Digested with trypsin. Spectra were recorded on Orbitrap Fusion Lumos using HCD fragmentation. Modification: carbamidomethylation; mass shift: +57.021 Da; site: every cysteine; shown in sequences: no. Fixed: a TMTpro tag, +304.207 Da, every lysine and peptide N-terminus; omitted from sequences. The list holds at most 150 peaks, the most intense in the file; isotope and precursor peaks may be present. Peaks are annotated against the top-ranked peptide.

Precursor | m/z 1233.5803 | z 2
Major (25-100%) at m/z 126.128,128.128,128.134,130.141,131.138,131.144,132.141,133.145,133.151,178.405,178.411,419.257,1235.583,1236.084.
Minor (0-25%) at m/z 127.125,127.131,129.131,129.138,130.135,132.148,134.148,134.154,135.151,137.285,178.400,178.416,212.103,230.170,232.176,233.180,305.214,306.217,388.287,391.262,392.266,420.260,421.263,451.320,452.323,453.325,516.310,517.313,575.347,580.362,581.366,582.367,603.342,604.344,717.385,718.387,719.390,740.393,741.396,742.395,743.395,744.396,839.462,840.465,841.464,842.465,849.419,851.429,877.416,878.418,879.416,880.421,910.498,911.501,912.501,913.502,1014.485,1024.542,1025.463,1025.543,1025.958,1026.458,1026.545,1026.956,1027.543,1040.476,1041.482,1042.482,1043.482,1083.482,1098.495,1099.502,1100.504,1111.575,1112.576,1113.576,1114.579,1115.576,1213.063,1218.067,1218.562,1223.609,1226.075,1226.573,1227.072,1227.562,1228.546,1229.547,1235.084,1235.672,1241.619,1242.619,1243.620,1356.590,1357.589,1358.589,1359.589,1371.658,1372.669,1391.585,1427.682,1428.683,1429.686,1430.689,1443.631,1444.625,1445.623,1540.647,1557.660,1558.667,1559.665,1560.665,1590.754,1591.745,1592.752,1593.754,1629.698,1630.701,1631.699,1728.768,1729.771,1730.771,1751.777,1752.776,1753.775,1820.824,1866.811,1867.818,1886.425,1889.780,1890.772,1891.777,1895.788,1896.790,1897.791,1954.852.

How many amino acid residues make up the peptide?
16 residues.

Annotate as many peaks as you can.
b1 (419.257); reporter ion (133.145); reporter ion (131.144); reporter ion (133.151); reporter ion (130.141); reporter ion (132.141); reporter ion (128.134); reporter ion (131.138); reporter ion (128.128); reporter ion (126.128); b1+i (420.260); reporter ion (134.148); reporter ion (135.151); reporter ion (134.154); y3 (740.393); reporter ion (129.131); y1 (451.320); reporter ion (129.138); reporter ion (130.135); reporter ion (132.148); reporter ion (127.131); reporter ion (127.125); a1 (391.262); intact tag (305.214); y2 (580.362); y1+i (452.323); y4 (839.462); b4 (717.385); y2+i (581.366); b3 (603.342); y4+i (840.465); b4+i (718.387); y4+2i (841.464); b1+2i (421.263); y7 (1111.575); y6+2i (1026.545); b3+i (604.344); y6+i (1025.543); y5 (910.498); b4+2i (719.390); y1+2i (453.325); a1+i (392.266); b2 (516.310); y6+3i (1027.543); y6 (1024.542); b5 (877.416); intact tag+i (306.217); y4+3i (842.465); y2+2i (582.367); b6 (1040.476); a5 (849.419); a3 (575.347)

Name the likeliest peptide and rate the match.
NPSNCYGEESNAVCEK, probability 0.99

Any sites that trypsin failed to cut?
Count: 0.

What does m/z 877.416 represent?
The peak at m/z 877.416 comes from b5, that is, the first 5 residues (NPSNC), charge 1+.